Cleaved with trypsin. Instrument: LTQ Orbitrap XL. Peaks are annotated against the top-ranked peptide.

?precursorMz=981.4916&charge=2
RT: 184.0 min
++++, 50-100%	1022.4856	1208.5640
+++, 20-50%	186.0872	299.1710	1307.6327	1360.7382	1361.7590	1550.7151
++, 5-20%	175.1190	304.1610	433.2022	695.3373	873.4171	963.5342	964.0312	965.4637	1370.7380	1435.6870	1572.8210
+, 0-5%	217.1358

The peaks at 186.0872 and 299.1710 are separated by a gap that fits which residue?
The gap amounts to 113.0838; the matching residue is leucine or isoleucine (L/I) at residue mass 113.0841.

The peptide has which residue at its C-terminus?
Arginine, R.

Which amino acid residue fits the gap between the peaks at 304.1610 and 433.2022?
Observed 129.0412, residue mass 129.0426, matched to glutamate (E).

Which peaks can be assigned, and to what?
175.1190 [y1 +R]; 304.1610 [y2 +E]; 433.2022 [y3 +E]; 695.3373 [y5 +YV]; 965.4637 [y8 +GNV]; 1022.4856 [y9 +G]; 1208.5640 [y10 +W]; 1307.6327 [y11 +V]; 1435.6870 [y12 +Q]; 1550.7151 [y13 +D]; 186.0872 [b2 +GQ]; 299.1710 [b3 +L]

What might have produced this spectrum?
GQLLDQVWGGNVYVEER
How sure: high, 99%
Other candidates: nothing close

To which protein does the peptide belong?
Phosphate regulon transcriptional regulatory protein PhoB (phoB, Q88C63), residues 191 to 207.

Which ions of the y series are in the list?
y1, y2, y3, y5, y8, y9, y10, y11, y12 and y13.

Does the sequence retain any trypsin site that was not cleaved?
There are none.